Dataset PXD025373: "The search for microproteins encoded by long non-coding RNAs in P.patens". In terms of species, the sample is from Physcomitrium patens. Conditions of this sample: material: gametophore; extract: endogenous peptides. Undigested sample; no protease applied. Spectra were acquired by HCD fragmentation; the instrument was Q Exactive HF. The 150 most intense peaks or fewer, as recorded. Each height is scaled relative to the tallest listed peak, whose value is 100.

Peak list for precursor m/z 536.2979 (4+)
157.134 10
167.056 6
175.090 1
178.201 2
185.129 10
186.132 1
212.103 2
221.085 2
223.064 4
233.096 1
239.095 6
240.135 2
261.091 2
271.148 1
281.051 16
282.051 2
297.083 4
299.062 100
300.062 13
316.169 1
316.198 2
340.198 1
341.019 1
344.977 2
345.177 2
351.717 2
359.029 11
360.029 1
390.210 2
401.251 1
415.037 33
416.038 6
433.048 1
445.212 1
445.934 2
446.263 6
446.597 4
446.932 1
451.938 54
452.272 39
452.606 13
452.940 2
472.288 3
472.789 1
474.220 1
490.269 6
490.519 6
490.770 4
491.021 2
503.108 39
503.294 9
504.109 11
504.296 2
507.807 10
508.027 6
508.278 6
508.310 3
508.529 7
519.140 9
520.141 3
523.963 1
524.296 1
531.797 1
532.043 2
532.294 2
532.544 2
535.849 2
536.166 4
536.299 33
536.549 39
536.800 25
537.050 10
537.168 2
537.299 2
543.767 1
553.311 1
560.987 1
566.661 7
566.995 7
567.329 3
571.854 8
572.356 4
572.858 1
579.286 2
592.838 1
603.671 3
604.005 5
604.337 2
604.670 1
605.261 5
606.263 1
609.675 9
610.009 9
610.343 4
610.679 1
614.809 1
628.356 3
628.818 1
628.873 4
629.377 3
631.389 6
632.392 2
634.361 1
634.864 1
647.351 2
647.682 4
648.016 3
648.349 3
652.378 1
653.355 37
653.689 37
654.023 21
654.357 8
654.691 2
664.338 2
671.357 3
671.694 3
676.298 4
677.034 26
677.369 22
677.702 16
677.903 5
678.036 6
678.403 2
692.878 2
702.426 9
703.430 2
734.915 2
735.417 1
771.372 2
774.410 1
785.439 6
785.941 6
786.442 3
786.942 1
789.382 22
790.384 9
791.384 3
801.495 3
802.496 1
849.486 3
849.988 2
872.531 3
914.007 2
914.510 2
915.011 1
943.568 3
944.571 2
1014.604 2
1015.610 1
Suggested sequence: LAMEKTDPNKAAAVAKLRQS
Probability: 99%
Lower-ranked matches: none in contention
Mods: none
Calculated monoisotopic mass: 2141.1627 Da
Precursor mass error: -0.1 ppm
Cleavages seen: 17 of 19
What each peak is: 451.94 y13^3+, 536.55 p^4+ iso1, 452.27 y13^3+ iso1, 653.36 y18^3+, 653.69 y18^3+ iso1, 536.30 p^4+, 677.03 y19^3+, 536.80 p^4+ iso2, 677.37 y19^3+ iso1, 789.38 b7, 654.02 y18^3+ iso2, 677.70 y19^3+ iso2, 452.61 y13^3+ iso2, 157.13 a2, 537.05 p^4+ iso3, 507.81 y10^2+, 185.13 b2, 609.68 y17^3+, 610.01 y17^3+ iso1, 790.38 b7 iso1, 503.29 y4, 702.43 y6, 654.36 y18^3+ iso3, 571.85 y11^2+, 567.00 y16^3+ iso1, 566.66 y16^3+, 508.53 y19^4+ iso2, 508.03 y19^4+, 785.94 y15^2+ iso1, 785.44 y15^2+, 678.04 y19^3+ iso3, 631.39 y5, 490.52 y18^4+ iso1, 508.28 y19^4+ iso1, 490.27 y18^4+, 572.36 y11^2+ iso1, 628.87 y12^2+, 610.34 y17^3+ iso2, 490.77 y18^4+ iso2, 943.57 y9, 567.33 y16^3+ iso2, 629.38 y12^2+ iso1, 872.53 y8, 472.29 y9^2+, 508.31 y10^2+ iso1, 791.38 b7 iso2, 801.50 y7, 786.44 y15^2+ iso2, 849.49 y16^2+, 849.99 y16^2+ iso1, 316.20 y5^2+, 703.43 y6 iso1, 532.54 p-17^4+ iso2, 532.29 p-17^4+ iso1, 452.94 y13^3+ iso3, 351.72 y6^2+, 771.37 b7-18, 734.92 y14^2+, 632.39 y5 iso1, 261.09 int(ME), 390.21 y3, 1014.60 y10, 491.02 y18^4+ iso3, 345.18 int(KTD), 532.04 p-17^4+, 914.01 y17^2+, 914.51 y17^2+ iso1, 504.30 y4 iso1, 212.10 int(PN), 944.57 y9 iso1, 572.86 y11^2+ iso2, 735.42 y14^2+ iso1, 472.79 y9^2+ iso1, 474.22 int(EKTD), 445.21 b4, 233.10 int(ME-28), 1015.61 y10 iso1, 340.20 int(PNK), 802.50 y7 iso1, 523.96 y15^3+, 524.30 y15^3+ iso1, 915.01 y17^2+ iso2, 531.80 p-18^4+, 553.31 int(PNKAAA), 610.68 y17^3+ iso3, 186.13 b2 iso1, 316.17 b3, 401.25 y7^2+, 786.94 y15^2+ iso3